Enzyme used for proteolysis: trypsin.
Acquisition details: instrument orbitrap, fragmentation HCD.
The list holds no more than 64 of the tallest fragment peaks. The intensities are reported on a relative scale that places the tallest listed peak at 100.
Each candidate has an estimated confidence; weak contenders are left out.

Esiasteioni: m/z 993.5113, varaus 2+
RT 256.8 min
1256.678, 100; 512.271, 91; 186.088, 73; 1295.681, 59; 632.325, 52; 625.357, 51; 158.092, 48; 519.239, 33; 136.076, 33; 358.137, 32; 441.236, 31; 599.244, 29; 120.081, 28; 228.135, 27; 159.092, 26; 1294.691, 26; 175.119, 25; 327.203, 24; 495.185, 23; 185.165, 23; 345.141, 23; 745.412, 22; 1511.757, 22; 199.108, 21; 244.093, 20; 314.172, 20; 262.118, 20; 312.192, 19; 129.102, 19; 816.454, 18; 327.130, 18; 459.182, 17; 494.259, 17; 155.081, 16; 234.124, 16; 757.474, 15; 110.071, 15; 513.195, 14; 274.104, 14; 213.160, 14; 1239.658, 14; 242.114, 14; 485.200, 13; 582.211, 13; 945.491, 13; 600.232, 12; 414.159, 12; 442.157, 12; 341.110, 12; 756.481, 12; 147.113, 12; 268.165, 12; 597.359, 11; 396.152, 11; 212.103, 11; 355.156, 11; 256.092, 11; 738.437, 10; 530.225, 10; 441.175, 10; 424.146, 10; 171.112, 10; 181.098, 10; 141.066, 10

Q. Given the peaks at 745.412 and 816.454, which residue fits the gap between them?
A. The gap is 71.042, which matches alanine (A), residue mass 71.037.

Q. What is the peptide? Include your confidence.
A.
1) NAGDTASIPTIEAILNEEK: confident

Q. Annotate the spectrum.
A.
y1 +K 147.113
y4 +NEE 519.239
y5 +L 632.325
y6 +I 745.412
y7 +A 816.454
y8 +E 945.491
y11 +PTI 1256.678
b2 +NA 186.088
b4 +GD 358.137
b5 +T 459.182
b6 +A 530.225
y1-18 129.102
y11-17 1239.658
b4-17 341.110
b5-18 441.175
b5-17 442.157
b6-17 513.195
b7-18 599.244
b7-17 600.232
a2 158.092
int. AGD 244.093
int. GDT-18 256.092
int. GDT 274.104
int. IPT 312.192
int. IEA 314.172
int. AGDT 345.141
int. PTIE 441.236
int. PTIEA 512.271
int. PTIEAI 625.357

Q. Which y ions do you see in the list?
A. y1, y4, y5, y6, y7, y8 and y11.

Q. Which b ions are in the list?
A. b2, b4, b5 and b6.

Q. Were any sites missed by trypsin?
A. Missed sites: 0.

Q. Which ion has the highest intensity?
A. Identity of m/z 1256.678: y11 - the last 11 residues (PTIEAILNEEK), charge 1+.